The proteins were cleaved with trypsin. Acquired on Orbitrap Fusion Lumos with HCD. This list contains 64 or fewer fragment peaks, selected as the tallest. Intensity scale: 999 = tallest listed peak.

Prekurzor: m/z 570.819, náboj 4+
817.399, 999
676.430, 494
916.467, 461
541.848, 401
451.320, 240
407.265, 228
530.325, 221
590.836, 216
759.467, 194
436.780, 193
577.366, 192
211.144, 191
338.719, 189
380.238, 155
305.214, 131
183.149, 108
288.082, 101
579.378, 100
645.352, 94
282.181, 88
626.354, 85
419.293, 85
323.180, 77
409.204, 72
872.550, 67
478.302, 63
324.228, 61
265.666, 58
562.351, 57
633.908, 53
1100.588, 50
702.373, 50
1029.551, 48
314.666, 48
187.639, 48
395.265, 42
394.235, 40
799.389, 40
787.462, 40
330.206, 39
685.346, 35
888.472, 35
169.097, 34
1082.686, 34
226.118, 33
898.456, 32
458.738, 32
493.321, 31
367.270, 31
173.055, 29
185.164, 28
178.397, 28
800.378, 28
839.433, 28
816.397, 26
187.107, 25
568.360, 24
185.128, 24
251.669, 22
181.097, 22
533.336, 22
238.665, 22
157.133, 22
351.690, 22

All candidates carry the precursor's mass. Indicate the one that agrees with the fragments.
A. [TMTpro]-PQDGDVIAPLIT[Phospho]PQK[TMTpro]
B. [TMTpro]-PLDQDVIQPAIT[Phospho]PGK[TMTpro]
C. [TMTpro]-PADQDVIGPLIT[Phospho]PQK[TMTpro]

It's A: [TMTpro]-PQDGDVIAPLIT[Phospho]PQK[TMTpro].

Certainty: 0.99
Peak assignments: int. IA-CO (157.133), int. AP (169.097), int. DG (173.055), int. PL-CO (183.149), int. IA (185.128), int. PL (211.144), int. PQ (226.118), int. IAP (282.181), int. DGD (288.082), tag ion (305.214), int. PLI (324.228), y3-NH3²⁺ (330.206), y3²⁺ (338.719), y4-H3PO4²⁺ (380.238), int. IAPL (395.265), y5-H3PO4²⁺ (436.780), y1 (451.320), y6-H3PO4²⁺ (493.321), b2 (530.325), y7-H3PO4²⁺ (541.848), y2-NH3 (562.351), y8-H3PO4²⁺ (577.366), y2 (579.378), y7²⁺ (590.836), y8²⁺ (626.354), y9-H3PO4²⁺ (633.908), b3 (645.352), y3 (676.430), b4-NH3 (685.346), b4 (702.373), y4-H3PO4 (759.467), b5-H2O (799.389), b5-NH3 (800.378), b5 (817.399), y4-H2O (839.433), y5-H3PO4 (872.550), a6 (888.472), b6-H2O (898.456), b6 (916.467), b7 (1029.551), y7-H3PO4 (1082.686), b8 (1100.588)